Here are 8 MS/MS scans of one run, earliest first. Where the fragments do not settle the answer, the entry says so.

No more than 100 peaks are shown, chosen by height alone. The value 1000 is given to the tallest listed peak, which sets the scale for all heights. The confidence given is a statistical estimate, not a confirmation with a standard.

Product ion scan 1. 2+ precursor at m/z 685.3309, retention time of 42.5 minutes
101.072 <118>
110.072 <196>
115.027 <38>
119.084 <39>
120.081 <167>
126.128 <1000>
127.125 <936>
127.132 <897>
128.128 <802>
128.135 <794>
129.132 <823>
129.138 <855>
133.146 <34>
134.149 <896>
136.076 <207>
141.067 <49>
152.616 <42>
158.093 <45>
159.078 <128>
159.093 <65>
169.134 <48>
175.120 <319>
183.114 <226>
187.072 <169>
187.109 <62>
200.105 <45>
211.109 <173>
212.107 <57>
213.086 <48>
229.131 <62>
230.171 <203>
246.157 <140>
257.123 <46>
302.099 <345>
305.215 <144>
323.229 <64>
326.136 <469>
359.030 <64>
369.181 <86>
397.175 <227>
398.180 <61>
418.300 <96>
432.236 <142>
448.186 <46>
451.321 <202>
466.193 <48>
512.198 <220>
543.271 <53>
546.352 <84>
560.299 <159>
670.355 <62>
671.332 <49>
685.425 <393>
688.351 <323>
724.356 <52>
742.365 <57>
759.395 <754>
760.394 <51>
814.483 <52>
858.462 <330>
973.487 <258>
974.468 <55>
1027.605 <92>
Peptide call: Q(-nh3)VDADVAQQWAR - moderate, 70%; another sequence or form - very weak, 30%
Annotation: 101.072 imm. Q; 158.093 y(1)-17; 159.093 imm. W; 175.120 y(1); 183.114 a(2); 211.109 b(2); 229.131 y(2)-17; 246.157 y(2); 302.099 internal-DAD; 326.136 b(3); 369.181 a(4); 397.175 b(4); 398.180 b(4) iso1; 432.236 y(3); 512.198 b(5); 543.271 y(4)-17; 560.299 y(4); 671.332 y(5)-17; 688.351 y(5); 742.365 y(6)-17; 759.395 y(6); 760.394 y(6) iso1; 858.462 y(7); 973.487 y(8)

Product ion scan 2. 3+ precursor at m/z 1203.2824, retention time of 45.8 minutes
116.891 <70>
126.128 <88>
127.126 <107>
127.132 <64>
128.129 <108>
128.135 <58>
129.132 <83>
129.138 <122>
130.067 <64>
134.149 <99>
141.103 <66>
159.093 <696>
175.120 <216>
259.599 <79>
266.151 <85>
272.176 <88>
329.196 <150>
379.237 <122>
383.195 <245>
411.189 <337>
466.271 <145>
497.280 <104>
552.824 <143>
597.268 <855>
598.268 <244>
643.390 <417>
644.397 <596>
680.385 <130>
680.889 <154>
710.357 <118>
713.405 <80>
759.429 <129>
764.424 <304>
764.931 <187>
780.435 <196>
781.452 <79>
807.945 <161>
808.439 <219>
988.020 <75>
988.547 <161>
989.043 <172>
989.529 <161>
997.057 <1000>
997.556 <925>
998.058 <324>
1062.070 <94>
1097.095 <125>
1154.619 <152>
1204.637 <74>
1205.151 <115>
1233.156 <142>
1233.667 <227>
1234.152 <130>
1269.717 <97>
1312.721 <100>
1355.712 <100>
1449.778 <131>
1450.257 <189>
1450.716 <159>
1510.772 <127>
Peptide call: Q(-nh3)DALWISTSSAGTGGAEPPALSPAPASPARPVSPAPGR - very weak, 35%; another sequence or form - moderate, 65%
Annotation: 159.093 imm. W; 175.120 y(1); 266.151 internal-PPA; 329.196 y(3); 379.237 internal-PPAL; 383.195 a(4); 411.189 b(4); 466.271 internal-PPALS; 497.280 y(5); 552.824 y(11)^2; 597.268 b(5); 598.268 b(5) iso1; 680.385 y(14)^2; 680.889 y(14)^2 iso1; 710.357 b(6); 764.424 y(16)^2; 764.931 y(16)^2 iso1; 780.435 y(8); 807.945 y(17)^2; 808.439 y(17)^2 iso1; 988.547 y(21)-17^2; 989.043 y(21)-17^2 iso1; 997.057 y(21)^2; 997.556 y(21)^2 iso1; 998.058 y(21)^2 iso2; 1097.095 y(23)^2; 1233.156 y(27)^2; 1233.667 y(27)^2 iso1; 1355.712 y(30)^2

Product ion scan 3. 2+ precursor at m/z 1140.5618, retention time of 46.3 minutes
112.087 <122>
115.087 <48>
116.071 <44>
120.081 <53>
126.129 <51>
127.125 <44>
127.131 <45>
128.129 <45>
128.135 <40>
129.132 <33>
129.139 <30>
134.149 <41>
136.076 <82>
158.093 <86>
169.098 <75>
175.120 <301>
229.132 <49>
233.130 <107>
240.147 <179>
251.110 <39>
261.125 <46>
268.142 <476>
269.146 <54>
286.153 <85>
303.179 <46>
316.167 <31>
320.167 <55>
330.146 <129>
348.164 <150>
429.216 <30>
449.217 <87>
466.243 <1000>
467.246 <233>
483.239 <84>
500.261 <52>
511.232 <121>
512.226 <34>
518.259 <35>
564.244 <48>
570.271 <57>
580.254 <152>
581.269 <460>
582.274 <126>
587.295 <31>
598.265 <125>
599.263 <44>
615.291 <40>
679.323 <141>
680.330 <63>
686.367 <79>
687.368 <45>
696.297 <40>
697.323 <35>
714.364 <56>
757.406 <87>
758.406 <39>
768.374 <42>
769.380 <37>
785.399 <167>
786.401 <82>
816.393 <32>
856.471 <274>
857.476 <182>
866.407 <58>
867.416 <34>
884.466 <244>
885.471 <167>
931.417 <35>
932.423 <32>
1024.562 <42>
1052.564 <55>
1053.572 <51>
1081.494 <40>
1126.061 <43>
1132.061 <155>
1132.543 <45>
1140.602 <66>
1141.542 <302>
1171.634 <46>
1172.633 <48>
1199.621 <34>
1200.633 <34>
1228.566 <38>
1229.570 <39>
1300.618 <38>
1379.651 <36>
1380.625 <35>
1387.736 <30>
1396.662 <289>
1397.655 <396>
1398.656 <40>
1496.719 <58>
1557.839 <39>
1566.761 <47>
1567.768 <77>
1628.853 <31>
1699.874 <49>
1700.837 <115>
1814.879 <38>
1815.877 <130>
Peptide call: Q(-nh3)RPYSVAVPAFSQGLDDYGAR - moderate, 70%; another sequence or form - very weak, 30%
Annotation: 112.087 imm. R-17; 120.081 imm. F; 136.076 imm. Y; 158.093 y(1)-17; 169.098 internal-PA; 175.120 y(1); 229.132 y(2)-17; 233.130 internal-PY-28; 240.147 a(2); 261.125 internal-PY; 268.142 b(2); 269.146 b(2) iso1; 286.153 y(3)-17; 303.179 y(3); 316.167 internal-PAF; 348.164 b(3)-17; 449.217 y(4)-17; 466.243 y(4); 467.246 y(4) iso1; 511.232 b(4)-17; 564.244 y(5)-17; 581.269 y(5); 582.274 y(5) iso1; 587.295 a(5); 598.265 b(5)-17; 599.263 b(5)-17 iso1; 615.291 b(5); 686.367 a(6); 687.368 a(6) iso1; 696.297 y(6); 714.364 b(6); 757.406 a(7); 758.406 a(7) iso1; 768.374 b(7)-17; 769.380 b(7)-17 iso1; 785.399 b(7); 786.401 b(7) iso1; 856.471 a(8); 857.476 a(8) iso1; 866.407 y(8); 867.416 y(8) iso1; 884.466 b(8); 885.471 b(8) iso1; 1024.562 a(10); 1052.564 b(10); 1053.572 b(10) iso1; 1081.494 y(10); 1171.634 a(11); 1172.633 a(11) iso1; 1199.621 b(11); 1200.633 b(11) iso1; 1228.566 y(11); 1229.570 y(11) iso1; 1396.662 y(13); 1397.655 y(13) iso1; 1398.656 y(13) iso2; 1566.761 y(15); 1567.768 y(15) iso1; 1814.879 b(17)

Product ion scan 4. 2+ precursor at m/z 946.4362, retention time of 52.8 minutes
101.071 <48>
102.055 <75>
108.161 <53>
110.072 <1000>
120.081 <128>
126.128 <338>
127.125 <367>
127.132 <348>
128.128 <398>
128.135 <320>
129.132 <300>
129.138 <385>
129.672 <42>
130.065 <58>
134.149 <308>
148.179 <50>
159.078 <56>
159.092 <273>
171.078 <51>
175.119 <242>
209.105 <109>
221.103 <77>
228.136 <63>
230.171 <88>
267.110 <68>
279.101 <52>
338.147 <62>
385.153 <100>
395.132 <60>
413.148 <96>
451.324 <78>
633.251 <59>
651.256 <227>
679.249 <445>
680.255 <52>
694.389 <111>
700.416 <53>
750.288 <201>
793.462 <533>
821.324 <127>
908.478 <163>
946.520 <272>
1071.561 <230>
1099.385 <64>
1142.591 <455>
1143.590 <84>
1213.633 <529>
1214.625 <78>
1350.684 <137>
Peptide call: Q(-nh3)DWEHAAYDVSFATIR - moderate, 70%; another sequence or form - very weak, 30%
Annotation: 102.055 imm. E; 110.072 imm. H; 120.081 imm. F; 159.092 imm. W; 175.119 y(1); 209.105 internal-HA; 267.110 internal-EH; 279.101 internal-YD; 338.147 internal-EHA; 385.153 a(3); 395.132 b(3)-18; 413.148 b(3); 651.256 a(5); 679.249 b(5); 680.255 b(5) iso1; 694.389 y(6); 750.288 b(6); 793.462 y(7); 821.324 b(7); 908.478 y(8); 1071.561 y(9); 1142.591 y(10); 1143.590 y(10) iso1; 1213.633 y(11); 1350.684 y(12)

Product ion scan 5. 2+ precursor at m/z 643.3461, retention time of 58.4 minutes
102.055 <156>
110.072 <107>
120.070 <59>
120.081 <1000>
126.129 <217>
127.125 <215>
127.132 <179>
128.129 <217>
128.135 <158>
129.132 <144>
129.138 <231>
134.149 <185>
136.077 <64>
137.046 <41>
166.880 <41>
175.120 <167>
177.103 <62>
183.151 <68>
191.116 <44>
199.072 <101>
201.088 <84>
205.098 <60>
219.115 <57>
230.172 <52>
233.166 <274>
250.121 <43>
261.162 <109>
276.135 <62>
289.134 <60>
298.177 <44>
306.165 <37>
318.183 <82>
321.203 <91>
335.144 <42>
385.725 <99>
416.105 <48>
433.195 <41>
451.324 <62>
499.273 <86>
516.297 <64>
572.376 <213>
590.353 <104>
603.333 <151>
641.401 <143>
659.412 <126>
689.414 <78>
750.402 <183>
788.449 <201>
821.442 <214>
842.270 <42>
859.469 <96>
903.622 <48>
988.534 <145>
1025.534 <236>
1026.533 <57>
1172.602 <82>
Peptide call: LFGFAFSPLMR - very strong, 99%
Chemical formula: C63H92N14O13S
Monoisotopic mass: 1284.6689 Da
Intensity explained: 44%
Taxon: Mus musculus
Stretches of unproven order: P8-L9
Annotation: 120.081 imm. F; 175.120 y(1); 177.103 internal-FG-28; 205.098 internal-FG; 219.115 internal-FA; 233.166 a(2); 261.162 b(2); 276.135 internal-GFA; 289.134 y(2)-17; 298.177 internal-SPL; 306.165 y(2); 318.183 b(3); 499.273 y(4)-17; 516.297 y(4); 603.333 y(5); 750.402 y(6); 821.442 y(7); 1025.534 y(9); 1026.533 y(9) iso1; 1172.602 y(10)

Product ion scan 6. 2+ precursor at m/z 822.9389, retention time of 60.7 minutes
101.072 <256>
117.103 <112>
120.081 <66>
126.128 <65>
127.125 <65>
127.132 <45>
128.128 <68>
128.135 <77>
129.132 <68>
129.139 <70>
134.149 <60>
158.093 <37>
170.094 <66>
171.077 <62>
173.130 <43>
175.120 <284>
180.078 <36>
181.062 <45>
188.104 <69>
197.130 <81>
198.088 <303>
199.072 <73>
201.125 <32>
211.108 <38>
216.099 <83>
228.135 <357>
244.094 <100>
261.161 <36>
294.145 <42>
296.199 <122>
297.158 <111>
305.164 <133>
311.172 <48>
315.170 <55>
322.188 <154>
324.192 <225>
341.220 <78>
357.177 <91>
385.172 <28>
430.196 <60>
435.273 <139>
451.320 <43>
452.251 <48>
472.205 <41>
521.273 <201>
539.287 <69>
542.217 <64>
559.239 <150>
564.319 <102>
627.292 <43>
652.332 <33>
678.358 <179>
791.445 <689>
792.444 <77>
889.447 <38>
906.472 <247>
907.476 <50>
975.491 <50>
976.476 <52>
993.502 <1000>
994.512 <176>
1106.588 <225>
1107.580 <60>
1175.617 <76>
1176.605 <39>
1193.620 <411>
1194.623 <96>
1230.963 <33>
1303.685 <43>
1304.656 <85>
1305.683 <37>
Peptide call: QIVQ(-nh3)SISDLNEIFR - weak, 55%; Q(-nh3)IVQSISDLNEIFR - very weak, 10%; QVIQ(-nh3)SISDLNEIFR - very weak, 5%; another sequence or form - very weak, 30%
Annotation for the first candidate: 101.072 a(1); 120.081 imm. F; 158.093 y(1)-17; 171.077 internal-Q(-nh3)S-28; 173.130 internal-SI-28; 175.120 y(1); 181.062 internal-Q(-nh3)S-18; 199.072 internal-Q(-nh3)S; 201.125 internal-SI; 211.108 internal-VQ(-nh3); 216.099 internal-NE-28; 228.135 internal-LN; 244.094 internal-NE; 261.161 internal-IF; 305.164 y(2)-17; 322.188 y(2); 324.192 b(3)-17; 341.220 b(3); 357.177 internal-LNE; 430.196 internal-SDLN; 435.273 y(3); 452.251 b(4); 472.205 internal-DLNE; 521.273 b(5)-18; 539.287 b(5); 564.319 y(4); 678.358 y(5); 791.445 y(6); 792.444 y(6) iso1; 889.447 y(7)-17; 906.472 y(7); 907.476 y(7) iso1; 975.491 y(8)-18; 976.476 y(8)-17; 993.502 y(8); 994.512 y(8) iso1; 1106.588 y(9); 1175.617 y(10)-18; 1193.620 y(10); 1194.623 y(10) iso1; 1304.656 y(11); 1305.683 b(12)-18

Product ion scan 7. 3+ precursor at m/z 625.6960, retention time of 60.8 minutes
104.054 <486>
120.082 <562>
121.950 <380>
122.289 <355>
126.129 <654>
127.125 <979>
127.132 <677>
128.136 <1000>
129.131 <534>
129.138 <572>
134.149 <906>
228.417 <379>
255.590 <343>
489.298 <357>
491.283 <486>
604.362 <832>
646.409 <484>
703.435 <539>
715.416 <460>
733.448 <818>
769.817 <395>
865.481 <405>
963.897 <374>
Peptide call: LGLRPGIHHSLFGDVKK via the M+1 peak - weak, 45%; another sequence or form - weak, 55%
Annotation: 120.082 imm. F; 489.298 y(4); 491.283 b(9)^2

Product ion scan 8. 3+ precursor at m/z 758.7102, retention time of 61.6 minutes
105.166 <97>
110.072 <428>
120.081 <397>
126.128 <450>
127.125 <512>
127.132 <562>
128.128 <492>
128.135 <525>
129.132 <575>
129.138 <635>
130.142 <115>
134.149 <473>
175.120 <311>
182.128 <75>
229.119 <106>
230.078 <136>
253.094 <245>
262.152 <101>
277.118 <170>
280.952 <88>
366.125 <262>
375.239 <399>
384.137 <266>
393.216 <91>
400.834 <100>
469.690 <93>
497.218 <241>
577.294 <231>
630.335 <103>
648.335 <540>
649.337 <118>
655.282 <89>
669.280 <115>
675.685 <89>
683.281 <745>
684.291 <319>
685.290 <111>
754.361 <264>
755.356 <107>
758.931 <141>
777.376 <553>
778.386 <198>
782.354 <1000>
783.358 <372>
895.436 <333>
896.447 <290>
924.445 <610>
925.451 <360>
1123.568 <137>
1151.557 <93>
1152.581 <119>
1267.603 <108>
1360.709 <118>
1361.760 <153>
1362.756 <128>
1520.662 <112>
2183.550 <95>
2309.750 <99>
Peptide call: HDMIGEVILDNLFEASDLSR - very strong, 99%
Chemical formula: C98H156N26O34S
Monoisotopic mass: 2273.0998 Da
Intensity explained: 56%
Taxon: Mus musculus
Stretches of unproven order: H1-D2, G5-E6, L9-D10, N11-L12, S16-D17
Annotation: 110.072 imm. H; 120.081 imm. F; 175.120 y(1); 229.119 internal-EV; 230.078 internal-DN; 253.094 b(2); 262.152 y(2); 277.118 internal-FE; 366.125 b(3)-18; 375.239 y(3); 384.137 b(3); 497.218 b(4); 577.294 y(5); 648.335 y(6); 649.337 y(6) iso1; 683.281 b(6); 754.361 a(7); 777.376 y(7); 778.386 y(7) iso1; 782.354 b(7); 783.358 b(7) iso1; 895.436 b(8); 896.447 b(8) iso1; 924.445 y(8); 925.451 y(8) iso1; 1151.557 y(10)

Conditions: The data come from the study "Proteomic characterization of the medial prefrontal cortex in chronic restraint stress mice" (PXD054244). Species of origin: Mus musculus. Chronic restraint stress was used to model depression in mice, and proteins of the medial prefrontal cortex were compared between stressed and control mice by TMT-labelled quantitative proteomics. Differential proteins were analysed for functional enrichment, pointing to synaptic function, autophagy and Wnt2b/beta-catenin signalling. Recorded for this sample: material: medial prefrontal cortex. Digestion enzyme: trypsin. MS instrument: Orbitrap Fusion Lumos.